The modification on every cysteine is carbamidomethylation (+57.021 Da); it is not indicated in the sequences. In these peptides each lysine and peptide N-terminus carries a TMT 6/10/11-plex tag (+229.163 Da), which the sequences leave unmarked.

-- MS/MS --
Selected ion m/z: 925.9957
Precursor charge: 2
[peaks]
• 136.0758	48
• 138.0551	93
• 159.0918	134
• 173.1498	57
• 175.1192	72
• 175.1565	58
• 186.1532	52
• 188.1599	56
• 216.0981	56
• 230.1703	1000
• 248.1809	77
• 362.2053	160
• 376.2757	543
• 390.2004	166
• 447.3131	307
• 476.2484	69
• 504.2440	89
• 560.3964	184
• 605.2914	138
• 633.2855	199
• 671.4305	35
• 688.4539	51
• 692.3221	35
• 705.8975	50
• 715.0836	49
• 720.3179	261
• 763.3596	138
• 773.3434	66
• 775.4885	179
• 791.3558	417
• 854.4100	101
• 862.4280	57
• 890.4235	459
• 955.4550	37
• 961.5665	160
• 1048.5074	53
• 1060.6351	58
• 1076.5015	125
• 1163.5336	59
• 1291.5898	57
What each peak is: {"y1": 376.2757, "y2": 447.3131, "y3": 560.3964, "y4": 688.4539, "y5": 775.4885, "y6": 961.5665, "y7": 1060.6351, "b1": 390.2004, "b2": 504.2440, "b3": 633.2855, "b4": 720.3179, "b5": 791.3558, "b6": 890.4235, "b7": 1076.5015, "b8": 1163.5336, "b9": 1291.5898, "y4-NH3": 671.4305, "b5-H2O": 773.3434, "a1": 362.2053, "a2": 476.2484, "a3": 605.2914, "a4": 692.3221, "a5": 763.3596, "a6": 862.4280, "a7": 1048.5074, "SQ internal": 216.0981, "imm W": 159.0918, "cleaved tag": 230.1703}
Leading candidate: CNESAVWSQLAK
Assignment confidence: high
Not ruled out: n/a
Calculated monoisotopic mass: 1849.9762 Da
Precursor mass error: +0.3 ppm
Intensity explained: 87%
Backbone bonds with an ion: 11 of 11
Neutral mass: 1849.977 Da
Residues whose order the peaks leave open: none

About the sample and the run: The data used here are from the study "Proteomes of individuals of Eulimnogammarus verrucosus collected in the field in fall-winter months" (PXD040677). Conditions of this sample: organism: Eulimnogammarus verrucosus; material: whole body; setting: lake littoral, field collected. Proteolytic enzyme: trypsin. The spectra were recorded on Q Exactive HF. The peak lists were processed by MaxQuant, which moves fragments of known charge to their 1+ m/z.